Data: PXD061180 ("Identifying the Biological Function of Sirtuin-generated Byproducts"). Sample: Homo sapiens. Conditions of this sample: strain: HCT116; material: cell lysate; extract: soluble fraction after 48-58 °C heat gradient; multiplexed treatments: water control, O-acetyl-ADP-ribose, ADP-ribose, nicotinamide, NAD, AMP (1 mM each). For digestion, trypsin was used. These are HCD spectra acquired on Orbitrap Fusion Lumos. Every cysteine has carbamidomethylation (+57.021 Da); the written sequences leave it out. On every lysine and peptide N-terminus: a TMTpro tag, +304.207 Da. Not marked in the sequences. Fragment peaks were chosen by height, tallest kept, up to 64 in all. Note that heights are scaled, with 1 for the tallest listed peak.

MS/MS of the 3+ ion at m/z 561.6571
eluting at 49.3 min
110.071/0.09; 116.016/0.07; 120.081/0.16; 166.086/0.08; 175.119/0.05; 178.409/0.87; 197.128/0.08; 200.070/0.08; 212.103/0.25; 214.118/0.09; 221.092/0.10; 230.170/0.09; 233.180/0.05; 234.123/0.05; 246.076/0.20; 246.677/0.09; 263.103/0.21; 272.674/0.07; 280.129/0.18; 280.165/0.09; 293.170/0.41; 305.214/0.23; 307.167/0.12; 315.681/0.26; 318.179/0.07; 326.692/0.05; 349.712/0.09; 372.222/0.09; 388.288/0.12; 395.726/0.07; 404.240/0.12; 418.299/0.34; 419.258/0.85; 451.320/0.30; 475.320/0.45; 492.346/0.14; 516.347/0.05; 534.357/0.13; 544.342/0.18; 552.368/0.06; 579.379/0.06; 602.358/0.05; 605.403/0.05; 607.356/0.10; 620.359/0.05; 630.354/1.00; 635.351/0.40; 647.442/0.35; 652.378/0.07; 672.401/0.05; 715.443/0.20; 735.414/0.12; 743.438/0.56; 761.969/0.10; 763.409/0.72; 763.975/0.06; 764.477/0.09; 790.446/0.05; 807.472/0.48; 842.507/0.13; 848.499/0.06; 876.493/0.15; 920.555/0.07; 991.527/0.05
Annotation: 451.320 = y1 +K; 534.357 = y2 +T[Dehydrated]; 647.442 = y3 +L; 807.472 = y4 +C; 404.240 = y4^2+; 920.555 = y5 +I; 418.299 = b1 +L; 475.320 = b2 +G; 635.351 = b3 +C; 763.409 = b4 +Q; 876.493 = b5 +I; 516.347 = y2-H2O; 790.446 = y4-NH3; 395.726 = y4-NH3^2+; 607.356 = a3; 735.414 = a4; 848.499 = a5; 305.214 = intact tag
Peptide call: LGCQICLT[Dehydrated]K
How sure: fairly high, 90%
Mods: dehydration on T8
Chemical formula: C61[13C]14H129N15[15N]4O19S2
Calculated mass: 1681.9505 Da
Error: -0.6 ppm
Explained intensity: 35%
Bond coverage: 8 of 8
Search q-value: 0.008
Species: Homo sapiens
Residues the ladder does not order: none